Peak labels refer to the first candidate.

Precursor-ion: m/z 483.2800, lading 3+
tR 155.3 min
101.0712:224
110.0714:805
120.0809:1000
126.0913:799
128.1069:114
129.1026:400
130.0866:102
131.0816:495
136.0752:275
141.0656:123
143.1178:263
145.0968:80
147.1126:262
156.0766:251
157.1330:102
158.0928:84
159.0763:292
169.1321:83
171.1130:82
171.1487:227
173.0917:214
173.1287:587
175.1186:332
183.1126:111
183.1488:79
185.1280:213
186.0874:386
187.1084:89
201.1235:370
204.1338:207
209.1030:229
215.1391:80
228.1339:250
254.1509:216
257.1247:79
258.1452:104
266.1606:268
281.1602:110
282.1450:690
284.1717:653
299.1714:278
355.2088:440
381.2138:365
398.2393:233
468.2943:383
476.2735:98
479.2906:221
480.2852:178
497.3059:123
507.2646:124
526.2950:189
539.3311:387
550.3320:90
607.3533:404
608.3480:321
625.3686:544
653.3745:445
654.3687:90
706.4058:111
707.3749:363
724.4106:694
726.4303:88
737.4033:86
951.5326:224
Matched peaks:
* 147.1126 = y_1 +K
* 284.1717 = y_2 +H
* 355.2088 = y_3 +A
* 468.2943 = y_4 +L
* 539.3311 = y_5 +A
* 653.3745 = y_6 +N
* 724.4106 = y_7 +A
* 951.5326 = y_10 +AGV
* 476.2735 = y_10^2
* 299.1714 = b_2 +[+42.0106]-QK
* 398.2393 = b_3 +V
* 497.3059 = b_4 +V
* 625.3686 = b_6 +AG
* 129.1026 = y_1-H2O
* 130.0866 = y_1-NH3
* 266.1606 = y_2-H2O
* 707.3749 = y_7-NH3
* 281.1602 = b_2-H2O
* 282.1450 = b_2-NH3
* 381.2138 = b_3-NH3
* 480.2852 = b_4-NH3
* 550.3320 = b_5-H2O
* 607.3533 = b_6-H2O
* 608.3480 = b_6-NH3
* 143.1178 = VA-CO internal
* 157.1330 = AL-CO internal
* 158.0928 = AN-CO internal
* 171.1130 = VA internal
* 185.1280 = AL internal
* 186.0874 = AN internal
* 209.1030 = AH internal
* 228.1339 = VAG internal
* 257.1247 = ANA internal
* 101.0712 = immonium Q
* 110.0714 = immonium H
Suggested sequence: [+42.0106]-QKVVAGVANALAHK
Reliability: 0.90
PTMs: acetylation on the N-terminus; Chemical formula: C64H110N20O18; Calculated monoisotopic mass: 1446.8307 Da; Precursor error: -8.6 ppm; Explained intensity: 60%; Stretches of unproven order: Q1-K2, A5-G6

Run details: The sample under study is from Homo sapiens. Experimental condition: material: formalin-fixed paraffin-embedded tumor tissue; clinical group: diffuse large B-cell lymphoma; mixed: patient tumor and super-SILAC cell line standard; extract: tryptic peptides, strong anion exchange fractionation. Which fragmentation method? HCD.